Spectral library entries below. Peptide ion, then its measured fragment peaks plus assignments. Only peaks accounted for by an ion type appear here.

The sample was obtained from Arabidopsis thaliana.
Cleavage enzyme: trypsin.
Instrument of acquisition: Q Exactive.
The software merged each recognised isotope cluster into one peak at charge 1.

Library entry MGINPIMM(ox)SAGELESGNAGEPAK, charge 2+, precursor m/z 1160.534
m/z 129.10: 114 = y1-H2O,
m/z 130.09: 151 = y1-NH3,
m/z 141.10: 122 = int PA-CO,
m/z 147.11: 1144 = y1,
m/z 169.10: 162 = int PA,
m/z 183.15: 1014 = int PI-CO,
m/z 189.07: 871 = b2,
m/z 200.14: 119 = y2-H2O,
m/z 211.14: 912 = int PI,
m/z 218.15: 343 = y2,
m/z 228.13: 498 = int IN,
m/z 258.11: 117 = int AGE,
m/z 279.08: 338 = int MM(ox),
m/z 285.15: 427 = int GIN,
m/z 297.19: 227 = y3-H2O,
m/z 302.15: 1227 = b3,
m/z 315.20: 7368 = y3,
m/z 325.18: 1059 = int INP,
m/z 342.18: 418 = int PIM,
m/z 388.20: 147 = a4,
m/z 416.19: 2505 = b4,
m/z 444.24: 173 = y4,
m/z 456.22: 148 = int NPIM,
m/z 489.22: 285 = int PIMM(ox),
m/z 496.22: 1780 = b5-NH3,
m/z 501.26: 1688 = y5,
m/z 513.25: 980 = b5,
m/z 572.30: 784 = y6,
m/z 598.33: 647 = a6,
m/z 609.30: 1802 = b6-NH3,
m/z 626.33: 1187 = b6,
m/z 740.34: 379 = b7-NH3,
m/z 743.36: 1414 = y8,
m/z 757.37: 537 = b7,
m/z 830.39: 3335 = y9,
m/z 840.40: 615 = b8-CH4SO,
m/z 904.40: 330 = b8,
m/z 959.44: 1874 = y10,
m/z 1072.52: 2893 = y11,
m/z 1201.56: 508 = y12,
m/z 1258.58: 5869 = y13,
m/z 1329.62: 2010 = y14,
m/z 1416.65: 3794 = y15,
m/z 1490.66: 195 = b14,
m/z 1499.69: 1625 = y16-CH4SO,
m/z 1563.68: 3079 = y16,
m/z 1630.73: 901 = y17-CH4SO,
m/z 1694.72: 3210 = y17,
m/z 1886.85: 1180 = y19-H2O,
m/z 1904.86: 10000 = y19
Assignment confidence: 99%